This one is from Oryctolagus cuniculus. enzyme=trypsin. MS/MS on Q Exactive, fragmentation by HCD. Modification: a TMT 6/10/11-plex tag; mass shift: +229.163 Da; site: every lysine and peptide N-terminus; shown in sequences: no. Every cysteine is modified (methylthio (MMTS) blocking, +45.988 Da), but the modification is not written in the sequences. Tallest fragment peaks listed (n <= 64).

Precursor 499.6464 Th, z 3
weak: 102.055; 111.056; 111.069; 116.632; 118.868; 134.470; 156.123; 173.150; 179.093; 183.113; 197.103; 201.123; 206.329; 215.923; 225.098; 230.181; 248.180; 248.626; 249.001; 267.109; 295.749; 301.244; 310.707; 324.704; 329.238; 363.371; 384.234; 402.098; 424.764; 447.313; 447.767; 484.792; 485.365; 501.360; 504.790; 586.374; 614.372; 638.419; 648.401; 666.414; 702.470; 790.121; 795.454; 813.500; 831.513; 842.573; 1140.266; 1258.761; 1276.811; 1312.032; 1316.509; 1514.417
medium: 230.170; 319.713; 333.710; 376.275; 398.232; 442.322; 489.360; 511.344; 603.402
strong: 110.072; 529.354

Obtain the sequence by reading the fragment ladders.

The precursor m/z of 499.6464 at charge 3+ translates to a neutral mass of 1495.917 Da.

y ions, from the C-terminus, starting at water plus a proton (19.018):
y1 376.275: +357.257 = K(+229.16)
y2 489.360: +113.085 = L/I
y3 603.402: +114.042 = N
y4 702.470: +99.068 = V
y5 831.513: +129.043 = E
Between the last y ion and the whole peptide (MH+): 665.41 = residues not identified by this step

b ions in order from the N-terminus, measured from a proton (1.007):
b1 329.238: +328.231 = V with the terminal +229.16
b2 442.322: +113.084 = L/I
b3 529.354: +87.032 = S
b4 666.414: +137.060 = H
b5 795.454: +129.040 = E

The match is VLSHEVNLK (calculated mass 1495.913 Da). The mass differences alone cannot distinguish L from I.

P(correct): 99%
Assigned peaks: E immonium = 102.055 | H immonium = 110.072 | internal LS-H2O = 183.113 | internal SH-CO = 197.103 | internal LS = 201.123 | internal SH = 225.098 | tag ion = 230.170 | internal HE = 267.109 | a1 = 301.244 | b4-H2O^2 = 324.704 | b1 = 329.238 | b4^2 = 333.710 | y1 = 376.275 | b5^2 = 398.232 | b2 = 442.322 | b6^2 = 447.767 | y6^2 = 484.792 | y2 = 489.360 | a3 = 501.360 | b7^2 = 504.790 | b3-H2O = 511.344 | b3 = 529.354 | y3-NH3 = 586.374 | y3 = 603.402 | a4 = 638.419 | b4-H2O = 648.401 | b4 = 666.414 | y4 = 702.470 | b5 = 795.454 | y5-H2O = 813.500 | y5 = 831.513